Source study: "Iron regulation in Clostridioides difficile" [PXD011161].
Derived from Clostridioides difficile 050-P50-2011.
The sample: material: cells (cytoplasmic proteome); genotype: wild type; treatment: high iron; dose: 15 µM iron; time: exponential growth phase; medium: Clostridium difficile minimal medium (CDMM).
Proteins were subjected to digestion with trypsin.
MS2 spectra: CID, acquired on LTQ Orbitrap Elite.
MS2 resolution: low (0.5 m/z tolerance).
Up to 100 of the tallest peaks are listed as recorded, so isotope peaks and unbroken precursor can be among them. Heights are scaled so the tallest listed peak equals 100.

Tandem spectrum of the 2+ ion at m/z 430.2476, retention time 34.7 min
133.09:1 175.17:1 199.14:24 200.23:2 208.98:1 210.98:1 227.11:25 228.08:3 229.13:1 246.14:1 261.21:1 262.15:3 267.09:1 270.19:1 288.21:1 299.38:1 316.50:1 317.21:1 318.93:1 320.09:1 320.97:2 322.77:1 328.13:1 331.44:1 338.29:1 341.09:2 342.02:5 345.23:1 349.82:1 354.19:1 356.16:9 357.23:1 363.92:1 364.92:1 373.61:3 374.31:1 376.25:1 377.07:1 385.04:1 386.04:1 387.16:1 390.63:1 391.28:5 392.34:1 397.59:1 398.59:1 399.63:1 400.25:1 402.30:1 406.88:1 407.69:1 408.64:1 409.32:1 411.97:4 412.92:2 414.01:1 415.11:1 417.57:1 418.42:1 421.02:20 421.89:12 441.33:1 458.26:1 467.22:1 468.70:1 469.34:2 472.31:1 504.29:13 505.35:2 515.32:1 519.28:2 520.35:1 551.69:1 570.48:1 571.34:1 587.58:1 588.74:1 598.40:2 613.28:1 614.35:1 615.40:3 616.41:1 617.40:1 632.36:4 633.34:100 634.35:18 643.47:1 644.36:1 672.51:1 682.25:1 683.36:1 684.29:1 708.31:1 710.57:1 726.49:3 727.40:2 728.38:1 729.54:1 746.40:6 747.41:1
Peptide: IIEIESR
Certainty: 0.99
Mods: none | Matched intensity: 73% | Backbone bonds with an ion: 5 of 6
Peak labels:
m/z 262.15: y2
m/z 391.28: y3
m/z 504.29: y4
m/z 633.34: y5
m/z 746.40: y6
m/z 227.11: b2
m/z 356.16: b3
m/z 598.40: b5
m/z 615.40: y5-H2O
m/z 199.14: a2
m/z 421.02: precursor-H2O^2+
m/z 357.23: b3 isotope
m/z 392.34: y3 isotope
m/z 505.35: y4 isotope
m/z 616.41: y5-H2O isotope
m/z 634.35: y5 isotope
m/z 747.41: y6 isotope